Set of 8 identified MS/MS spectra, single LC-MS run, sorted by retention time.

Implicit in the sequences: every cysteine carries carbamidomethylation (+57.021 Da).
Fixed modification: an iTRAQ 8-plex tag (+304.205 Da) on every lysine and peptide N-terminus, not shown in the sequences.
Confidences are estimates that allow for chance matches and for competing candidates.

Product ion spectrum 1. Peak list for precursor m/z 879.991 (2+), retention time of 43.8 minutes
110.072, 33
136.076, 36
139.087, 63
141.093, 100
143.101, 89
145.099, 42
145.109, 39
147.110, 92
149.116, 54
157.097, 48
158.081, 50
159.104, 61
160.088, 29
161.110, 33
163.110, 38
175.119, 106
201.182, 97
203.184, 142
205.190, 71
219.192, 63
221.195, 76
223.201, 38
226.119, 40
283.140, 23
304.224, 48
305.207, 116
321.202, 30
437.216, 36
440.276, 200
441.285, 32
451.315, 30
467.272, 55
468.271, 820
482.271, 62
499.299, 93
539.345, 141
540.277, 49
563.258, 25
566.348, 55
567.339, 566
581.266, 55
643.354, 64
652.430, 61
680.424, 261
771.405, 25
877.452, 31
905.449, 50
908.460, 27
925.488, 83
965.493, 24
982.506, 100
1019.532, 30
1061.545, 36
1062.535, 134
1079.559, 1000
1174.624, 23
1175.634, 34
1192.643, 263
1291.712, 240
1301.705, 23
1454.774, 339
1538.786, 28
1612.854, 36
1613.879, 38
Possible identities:
1) YVLPGPGQGSPQVR [secure, 99%]
Elemental formula: C72[13C]7H127N22[15N]O22 | Explained intensity: 67%
Assigned peaks:
110.072, 33 none
136.076, 36 immonium Y
139.087, 63 none
141.093, 100 none
143.101, 89 none
145.099, 42 none
145.109, 39 none
147.110, 92 none
149.116, 54 none
157.097, 48 none
158.081, 50 none
159.104, 61 none
160.088, 29 none
161.110, 33 none
163.110, 38 none
175.119, 106 y1
201.182, 97 none
203.184, 142 none
205.190, 71 none
219.192, 63 none
221.195, 76 none
223.201, 38 none
226.119, 40 PQ internal
283.140, 23 PGQ internal
304.224, 48 none
305.207, 116 none
321.202, 30 none
437.216, 36 PGPGQ internal
440.276, 200 a1
441.285, 32 none
451.315, 30 none
467.272, 55 none
468.271, 820 b1
482.271, 62 y4-NH3
499.299, 93 y4
539.345, 141 a2
540.277, 49 y11++
563.258, 25 none
566.348, 55 none
567.339, 566 b2
581.266, 55 none
643.354, 64 y6
652.430, 61 a3
680.424, 261 b3
771.405, 25 y7
877.452, 31 none
905.449, 50 none
908.460, 27 y9-NH3
925.488, 83 y9
965.493, 24 y10-NH3
982.506, 100 y10
1019.532, 30 none
1061.545, 36 y11-H2O
1062.535, 134 y11-NH3
1079.559, 1000 y11
1174.624, 23 y12-H2O
1175.634, 34 y12-NH3
1192.643, 263 y12
1291.712, 240 y13
1301.705, 23 none
1454.774, 339 none
1538.786, 28 none
1612.854, 36 none
1613.879, 38 none

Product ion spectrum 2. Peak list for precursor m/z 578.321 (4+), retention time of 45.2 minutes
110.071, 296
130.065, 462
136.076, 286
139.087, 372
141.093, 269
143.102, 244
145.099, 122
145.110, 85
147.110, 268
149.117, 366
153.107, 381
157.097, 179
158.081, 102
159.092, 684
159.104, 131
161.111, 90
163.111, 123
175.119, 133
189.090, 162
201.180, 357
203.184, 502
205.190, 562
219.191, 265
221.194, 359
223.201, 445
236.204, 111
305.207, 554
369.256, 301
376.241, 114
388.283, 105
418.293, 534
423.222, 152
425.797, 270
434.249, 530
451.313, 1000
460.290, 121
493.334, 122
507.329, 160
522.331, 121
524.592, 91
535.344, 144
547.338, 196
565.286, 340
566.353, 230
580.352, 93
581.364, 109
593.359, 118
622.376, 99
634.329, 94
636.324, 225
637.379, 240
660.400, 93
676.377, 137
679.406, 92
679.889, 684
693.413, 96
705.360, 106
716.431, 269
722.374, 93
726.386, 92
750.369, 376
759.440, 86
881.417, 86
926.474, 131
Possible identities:
1) KLYTEDWEADK [secure, 99%]
Elemental formula: C84[13C]21H164N23[15N]3O31 | Explained intensity: 25%
Assigned peaks:
110.071, 296 none
130.065, 462 none
136.076, 286 immonium Y
139.087, 372 none
141.093, 269 none
143.102, 244 none
145.099, 122 none
145.110, 85 none
147.110, 268 none
149.117, 366 none
153.107, 381 none
157.097, 179 none
158.081, 102 none
159.092, 684 immonium W
159.104, 131 none
161.111, 90 none
163.111, 123 none
175.119, 133 none
189.090, 162 none
201.180, 357 none
203.184, 502 none
205.190, 562 none
219.191, 265 none
221.194, 359 none
223.201, 445 none
236.204, 111 none
305.207, 554 none
369.256, 301 b1++
376.241, 114 none
388.283, 105 none
418.293, 534 none
423.222, 152 none
425.797, 270 b2++
434.249, 530 none
451.313, 1000 y1
460.290, 121 none
493.334, 122 none
507.329, 160 b3++
522.331, 121 none
524.592, 91 none
535.344, 144 none
547.338, 196 none
565.286, 340 none
566.353, 230 y2
580.352, 93 none
581.364, 109 none
593.359, 118 none
622.376, 99 b5++
634.329, 94 none
636.324, 225 none
637.379, 240 y3
660.400, 93 none
676.377, 137 none
679.406, 92 none
679.889, 684 b6++
693.413, 96 none
705.360, 106 none
716.431, 269 none
722.374, 93 none
726.386, 92 none
750.369, 376 none
759.440, 86 none
881.417, 86 none
926.474, 131 none

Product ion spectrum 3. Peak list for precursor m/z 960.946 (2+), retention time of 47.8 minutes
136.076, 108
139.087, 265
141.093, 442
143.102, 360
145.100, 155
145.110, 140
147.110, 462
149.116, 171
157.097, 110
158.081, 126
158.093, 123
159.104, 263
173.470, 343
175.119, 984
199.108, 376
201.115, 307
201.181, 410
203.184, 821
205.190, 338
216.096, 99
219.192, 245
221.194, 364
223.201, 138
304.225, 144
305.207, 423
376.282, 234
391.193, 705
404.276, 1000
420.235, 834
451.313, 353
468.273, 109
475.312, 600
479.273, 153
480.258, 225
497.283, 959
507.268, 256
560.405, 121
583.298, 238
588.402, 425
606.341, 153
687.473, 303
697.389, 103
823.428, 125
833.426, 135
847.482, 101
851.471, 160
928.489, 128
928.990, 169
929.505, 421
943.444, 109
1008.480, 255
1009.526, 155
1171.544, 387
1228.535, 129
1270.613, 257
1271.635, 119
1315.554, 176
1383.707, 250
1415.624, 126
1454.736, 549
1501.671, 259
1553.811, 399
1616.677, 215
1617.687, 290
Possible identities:
1) DSVSSAWNTYDTDR [probable, 90%]
Elemental formula: C74[13C]7H121N22[15N]O31 | Explained intensity: 21%
Assigned peaks:
136.076, 108 immonium Y
139.087, 265 none
141.093, 442 none
143.102, 360 none
145.100, 155 none
145.110, 140 none
147.110, 462 none
149.116, 171 none
157.097, 110 none
158.081, 126 none
158.093, 123 y1-NH3
159.104, 263 none
173.470, 343 none
175.119, 984 y1
199.108, 376 none
201.115, 307 none
201.181, 410 none
203.184, 821 none
205.190, 338 none
216.096, 99 none
219.192, 245 none
221.194, 364 none
223.201, 138 none
304.225, 144 none
305.207, 423 none
376.282, 234 none
391.193, 705 y3
404.276, 1000 none
420.235, 834 b1
451.313, 353 none
468.273, 109 none
475.312, 600 none
479.273, 153 a2
480.258, 225 none
497.283, 959 none
507.268, 256 b2
560.405, 121 none
583.298, 238 none
588.402, 425 none
606.341, 153 b3
687.473, 303 none
697.389, 103 none
823.428, 125 none
833.426, 135 b6-H2O
847.482, 101 none
851.471, 160 none
928.489, 128 none
928.990, 169 none
929.505, 421 none
943.444, 109 none
1008.480, 255 none
1009.526, 155 none
1171.544, 387 none
1228.535, 129 y10
1270.613, 257 none
1271.635, 119 none
1315.554, 176 y11
1383.707, 250 none
1415.624, 126 none
1454.736, 549 none
1501.671, 259 y13
1553.811, 399 none
1616.677, 215 none
1617.687, 290 none

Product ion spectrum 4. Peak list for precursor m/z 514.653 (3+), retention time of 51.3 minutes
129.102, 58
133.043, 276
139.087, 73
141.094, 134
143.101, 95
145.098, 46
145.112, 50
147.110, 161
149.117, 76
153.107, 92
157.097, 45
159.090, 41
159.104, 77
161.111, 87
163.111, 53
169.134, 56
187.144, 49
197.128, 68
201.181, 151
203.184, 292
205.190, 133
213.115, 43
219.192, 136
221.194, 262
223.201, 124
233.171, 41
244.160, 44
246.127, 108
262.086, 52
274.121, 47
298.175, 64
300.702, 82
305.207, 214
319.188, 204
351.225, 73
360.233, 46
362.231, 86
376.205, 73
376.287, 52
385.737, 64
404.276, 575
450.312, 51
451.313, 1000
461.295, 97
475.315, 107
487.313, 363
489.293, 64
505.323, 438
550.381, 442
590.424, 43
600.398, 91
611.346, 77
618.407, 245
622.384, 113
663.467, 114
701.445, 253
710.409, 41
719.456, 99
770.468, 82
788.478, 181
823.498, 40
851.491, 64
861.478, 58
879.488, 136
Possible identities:
1) VTLTCLVK [secure, 99%]
Elemental formula: C55[13C]14H124N16[15N]2O18S | Explained intensity: 51%
Assigned peaks:
129.102, 58 none
133.043, 276 immonium C(cam)
139.087, 73 none
141.094, 134 none
143.101, 95 none
145.098, 46 none
145.112, 50 none
147.110, 161 none
149.117, 76 none
153.107, 92 none
157.097, 45 none
159.090, 41 none
159.104, 77 none
161.111, 87 none
163.111, 53 none
169.134, 56 none
187.144, 49 none
197.128, 68 none
201.181, 151 none
203.184, 292 none
205.190, 133 none
213.115, 43 none
219.192, 136 none
221.194, 262 none
223.201, 124 none
233.171, 41 none
244.160, 44 none
246.127, 108 CL-CO internal
262.086, 52 none
274.121, 47 CL internal
298.175, 64 none
300.702, 82 none
305.207, 214 none
319.188, 204 none
351.225, 73 none
360.233, 46 none
362.231, 86 none
376.205, 73 none
376.287, 52 a1
385.737, 64 none
404.276, 575 b1
450.312, 51 none
451.313, 1000 y1
461.295, 97 none
475.315, 107 none
487.313, 363 b2-H2O
489.293, 64 none
505.323, 438 b2
550.381, 442 y2
590.424, 43 none
600.398, 91 b3-H2O
611.346, 77 none
618.407, 245 b3
622.384, 113 none
663.467, 114 y3
701.445, 253 b4-H2O
710.409, 41 none
719.456, 99 b4
770.468, 82 none
788.478, 181 none
823.498, 40 y4
851.491, 64 a5
861.478, 58 b5-H2O
879.488, 136 b5

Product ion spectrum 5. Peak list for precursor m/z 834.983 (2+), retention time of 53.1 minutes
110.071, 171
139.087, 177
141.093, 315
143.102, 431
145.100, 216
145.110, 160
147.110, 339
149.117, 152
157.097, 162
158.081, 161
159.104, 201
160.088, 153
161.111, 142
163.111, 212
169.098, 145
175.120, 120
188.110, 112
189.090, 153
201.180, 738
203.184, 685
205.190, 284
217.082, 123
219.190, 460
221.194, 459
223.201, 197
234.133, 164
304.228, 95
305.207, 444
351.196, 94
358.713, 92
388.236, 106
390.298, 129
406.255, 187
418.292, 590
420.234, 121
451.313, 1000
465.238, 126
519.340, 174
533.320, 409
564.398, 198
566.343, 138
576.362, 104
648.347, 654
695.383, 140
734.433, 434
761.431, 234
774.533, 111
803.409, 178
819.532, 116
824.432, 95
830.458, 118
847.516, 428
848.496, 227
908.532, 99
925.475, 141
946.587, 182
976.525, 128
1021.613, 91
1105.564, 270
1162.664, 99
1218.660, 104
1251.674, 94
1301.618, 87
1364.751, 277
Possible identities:
1) IDDLSQEIK [secure, 99%]
Elemental formula: C59[13C]14H125N17[15N]2O24 | Explained intensity: 28%
Assigned peaks:
110.071, 171 none
139.087, 177 none
141.093, 315 none
143.102, 431 none
145.100, 216 none
145.110, 160 none
147.110, 339 none
149.117, 152 none
157.097, 162 none
158.081, 161 none
159.104, 201 none
160.088, 153 none
161.111, 142 none
163.111, 212 none
169.098, 145 none
175.120, 120 none
188.110, 112 none
189.090, 153 none
201.180, 738 none
203.184, 685 none
205.190, 284 none
217.082, 123 none
219.190, 460 none
221.194, 459 none
223.201, 197 none
234.133, 164 none
304.228, 95 none
305.207, 444 none
351.196, 94 none
358.713, 92 none
388.236, 106 none
390.298, 129 a1
406.255, 187 none
418.292, 590 b1
420.234, 121 none
451.313, 1000 y1
465.238, 126 none
519.340, 174 none
533.320, 409 b2
564.398, 198 y2
566.343, 138 none
576.362, 104 none
648.347, 654 b3
695.383, 140 none
734.433, 434 none
761.431, 234 b4
774.533, 111 none
803.409, 178 none
819.532, 116 none
824.432, 95 none
830.458, 118 b5-H2O
847.516, 428 none
848.496, 227 none
908.532, 99 y5
925.475, 141 none
946.587, 182 none
976.525, 128 b6
1021.613, 91 y6
1105.564, 270 b7
1162.664, 99 none
1218.660, 104 b8
1251.674, 94 y8
1301.618, 87 none
1364.751, 277 none

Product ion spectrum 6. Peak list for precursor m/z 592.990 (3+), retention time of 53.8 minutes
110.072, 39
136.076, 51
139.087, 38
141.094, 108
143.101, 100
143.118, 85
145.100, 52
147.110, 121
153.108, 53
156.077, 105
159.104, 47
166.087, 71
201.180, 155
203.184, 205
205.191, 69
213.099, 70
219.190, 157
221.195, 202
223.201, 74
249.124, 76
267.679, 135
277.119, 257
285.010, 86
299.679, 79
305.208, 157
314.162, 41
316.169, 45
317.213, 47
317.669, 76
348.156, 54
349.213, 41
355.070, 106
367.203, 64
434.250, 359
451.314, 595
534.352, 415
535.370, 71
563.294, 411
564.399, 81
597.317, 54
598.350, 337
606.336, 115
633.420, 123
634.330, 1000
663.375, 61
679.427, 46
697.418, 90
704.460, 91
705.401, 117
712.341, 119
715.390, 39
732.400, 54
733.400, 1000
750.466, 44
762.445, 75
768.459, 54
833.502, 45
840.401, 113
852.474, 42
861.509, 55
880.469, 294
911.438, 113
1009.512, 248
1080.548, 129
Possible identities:
1) EEAVFEAVM[Oxidation]K [secure, 99%]
Elemental formula: C65[13C]14H129N17[15N]2O24S | Explained intensity: 65%
Assigned peaks:
110.072, 39 none
136.076, 51 none
139.087, 38 none
141.094, 108 none
143.101, 100 none
143.118, 85 none
145.100, 52 none
147.110, 121 none
153.108, 53 none
156.077, 105 none
159.104, 47 none
166.087, 71 none
201.180, 155 none
203.184, 205 none
205.191, 69 none
213.099, 70 none
219.190, 157 none
221.195, 202 none
223.201, 74 none
249.124, 76 FE-CO internal
267.679, 135 y2-CH4SO++
277.119, 257 FE internal
285.010, 86 none
299.679, 79 y2++
305.208, 157 none
314.162, 41 none
316.169, 45 none
317.213, 47 y3-CH4SO++
317.669, 76 none
348.156, 54 FEA internal
349.213, 41 y3++
355.070, 106 none
367.203, 64 none
434.250, 359 b1
451.314, 595 y1
534.352, 415 y2-CH4SO
535.370, 71 none
563.294, 411 b2
564.399, 81 none
597.317, 54 none
598.350, 337 y2
606.336, 115 a3
633.420, 123 y3-CH4SO
634.330, 1000 b3
663.375, 61 none
679.427, 46 none
697.418, 90 y3
704.460, 91 y4-CH4SO
705.401, 117 a4
712.341, 119 none
715.390, 39 b4-H2O
732.400, 54 none
733.400, 1000 b4
750.466, 44 none
762.445, 75 none
768.459, 54 y4
833.502, 45 y5-CH4SO
840.401, 113 none
852.474, 42 a5
861.509, 55 none
880.469, 294 b5
911.438, 113 none
1009.512, 248 b6
1080.548, 129 b7

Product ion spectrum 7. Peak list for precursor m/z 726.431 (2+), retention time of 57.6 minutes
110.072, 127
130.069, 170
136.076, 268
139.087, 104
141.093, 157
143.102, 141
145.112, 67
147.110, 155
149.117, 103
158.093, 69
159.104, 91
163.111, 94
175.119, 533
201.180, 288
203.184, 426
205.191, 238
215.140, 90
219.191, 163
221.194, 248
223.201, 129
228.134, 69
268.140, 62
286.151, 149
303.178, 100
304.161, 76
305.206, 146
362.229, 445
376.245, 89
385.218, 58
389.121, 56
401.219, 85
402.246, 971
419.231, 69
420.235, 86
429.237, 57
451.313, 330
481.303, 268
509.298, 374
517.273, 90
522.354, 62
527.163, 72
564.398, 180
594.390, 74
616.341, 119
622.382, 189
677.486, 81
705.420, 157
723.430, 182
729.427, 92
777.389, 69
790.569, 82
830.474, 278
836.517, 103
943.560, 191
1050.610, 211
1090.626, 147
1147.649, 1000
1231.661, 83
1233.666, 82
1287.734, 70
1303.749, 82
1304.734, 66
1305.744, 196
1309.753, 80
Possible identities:
1) GFITIVDVQR [secure, 99%]
Elemental formula: C59[13C]7H110N17[15N]O18 | Explained intensity: 41%
Assigned peaks:
110.072, 127 none
130.069, 170 none
136.076, 268 none
139.087, 104 none
141.093, 157 none
143.102, 141 none
145.112, 67 none
147.110, 155 none
149.117, 103 none
158.093, 69 y1-NH3
159.104, 91 none
163.111, 94 none
175.119, 533 y1
201.180, 288 none
203.184, 426 none
205.191, 238 none
215.140, 90 IT internal
219.191, 163 none
221.194, 248 none
223.201, 129 none
228.134, 69 VQ internal
268.140, 62 none
286.151, 149 y2-NH3
303.178, 100 y2
304.161, 76 none
305.206, 146 none
362.229, 445 none
376.245, 89 none
385.218, 58 y3-NH3
389.121, 56 none
401.219, 85 none
402.246, 971 y3
419.231, 69 none
420.235, 86 none
429.237, 57 TIVD internal
451.313, 330 none
481.303, 268 a2
509.298, 374 b2
517.273, 90 y4
522.354, 62 none
527.163, 72 none
564.398, 180 none
594.390, 74 a3
616.341, 119 y5
622.382, 189 b3
677.486, 81 none
705.420, 157 b4-H2O
723.430, 182 b4
729.427, 92 y6
777.389, 69 none
790.569, 82 none
830.474, 278 y7
836.517, 103 b5
943.560, 191 y8
1050.610, 211 b7
1090.626, 147 y9
1147.649, 1000 none
1231.661, 83 none
1233.666, 82 none
1287.734, 70 none
1303.749, 82 none
1304.734, 66 none
1305.744, 196 none
1309.753, 80 none

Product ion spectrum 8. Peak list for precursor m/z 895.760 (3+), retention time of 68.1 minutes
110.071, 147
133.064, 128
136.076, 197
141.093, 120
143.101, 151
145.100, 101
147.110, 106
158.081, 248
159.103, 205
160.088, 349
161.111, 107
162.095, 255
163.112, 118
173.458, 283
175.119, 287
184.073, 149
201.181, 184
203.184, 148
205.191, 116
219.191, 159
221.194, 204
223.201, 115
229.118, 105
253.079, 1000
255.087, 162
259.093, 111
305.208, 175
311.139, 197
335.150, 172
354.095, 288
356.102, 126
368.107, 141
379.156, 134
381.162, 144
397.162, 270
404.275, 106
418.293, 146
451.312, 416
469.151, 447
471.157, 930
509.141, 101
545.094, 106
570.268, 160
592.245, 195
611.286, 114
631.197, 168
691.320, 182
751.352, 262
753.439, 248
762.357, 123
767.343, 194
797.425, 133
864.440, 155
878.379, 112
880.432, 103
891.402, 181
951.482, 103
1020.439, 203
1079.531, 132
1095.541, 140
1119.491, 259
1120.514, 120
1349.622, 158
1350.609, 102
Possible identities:
1) M[Oxidation]EADLSQLQTEVEEAVQECR [secure, 98%]
Elemental formula: C102[13C]7H181N30[15N]O43S2 | Explained intensity: 17%
Assigned peaks:
110.071, 147 none
133.064, 128 none
136.076, 197 none
141.093, 120 none
143.101, 151 none
145.100, 101 none
147.110, 106 none
158.081, 248 none
159.103, 205 none
160.088, 349 none
161.111, 107 none
162.095, 255 none
163.112, 118 none
173.458, 283 none
175.119, 287 y1
184.073, 149 none
201.181, 184 none
203.184, 148 none
205.191, 116 none
219.191, 159 none
221.194, 204 none
223.201, 115 none
229.118, 105 none
253.079, 1000 none
255.087, 162 none
259.093, 111 none
305.208, 175 none
311.139, 197 none
335.150, 172 y2
354.095, 288 none
356.102, 126 none
368.107, 141 none
379.156, 134 none
381.162, 144 none
397.162, 270 none
404.275, 106 none
418.293, 146 none
451.312, 416 none
469.151, 447 none
471.157, 930 none
509.141, 101 none
545.094, 106 none
570.268, 160 none
592.245, 195 y4
611.286, 114 none
631.197, 168 none
691.320, 182 y5
751.352, 262 none
753.439, 248 none
762.357, 123 y6
767.343, 194 b4
797.425, 133 none
864.440, 155 none
878.379, 112 none
880.432, 103 b5
891.402, 181 y7
951.482, 103 none
1020.439, 203 y8
1079.531, 132 none
1095.541, 140 b7
1119.491, 259 y9
1120.514, 120 none
1349.622, 158 y11
1350.609, 102 none

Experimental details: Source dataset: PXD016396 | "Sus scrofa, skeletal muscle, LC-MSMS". Sample species: Sus scrofa domesticus. Weaned piglets were fed a control diet (1.31% lysine), a lysine-deficient diet (0.83%), or a lysine-deficient diet followed by rescue with the control level, to test whether satellite cells and the mTORC1 pathway mediate lysine-driven muscle growth. Longissimus dorsi muscle from day 28 was analysed by 8-plex iTRAQ proteomics, with the three diet groups multiplexed in each run. Sample conditions: run type: fraction series; strain: Duroc x Landrace x Large White crossbred; material: longissimus dorsi skeletal muscle; multiplexed diets: control (1.31% lysine), lysine deficiency (0.83% lysine), lysine rescue, pooled reference; fraction: 8. Protein digestion was performed with trypsin. Mass spectrometer Orbitrap Fusion, fragmentation HCD.